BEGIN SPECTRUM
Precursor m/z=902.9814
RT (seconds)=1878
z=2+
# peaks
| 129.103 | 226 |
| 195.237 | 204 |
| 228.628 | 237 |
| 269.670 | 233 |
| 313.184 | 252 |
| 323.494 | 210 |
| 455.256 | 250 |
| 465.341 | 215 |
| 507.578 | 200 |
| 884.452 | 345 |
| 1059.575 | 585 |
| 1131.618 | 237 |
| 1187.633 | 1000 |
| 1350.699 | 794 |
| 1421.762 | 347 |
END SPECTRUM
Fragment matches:
mz,ion
1059.575,y11
1187.633,y13
1350.699,y14
1421.762,y15
313.184,b3
455.256,b5
Matches:
#1 ALQAAYGASAPSVTSAALR | 0.90
Error: +0.2 ppm
Explained intensity: 61%
Bond coverage: 5 of 18
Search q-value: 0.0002
Species: Homo sapiens
Stretches of unproven order: A1-Q3, G7-A8, S9-R19

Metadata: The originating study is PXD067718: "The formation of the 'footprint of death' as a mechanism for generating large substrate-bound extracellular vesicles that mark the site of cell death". The sample derives from Homo sapiens. Sample details: strain: A431; treatment: BH3-mimetic cocktail (ABT-737 plus S63845); dose: 2.5 µM ABT-737, 0.5 µM S63845. Peptides were produced with trypsin as the protease. Fragmentation: HCD; instrument: Orbitrap Eclipse.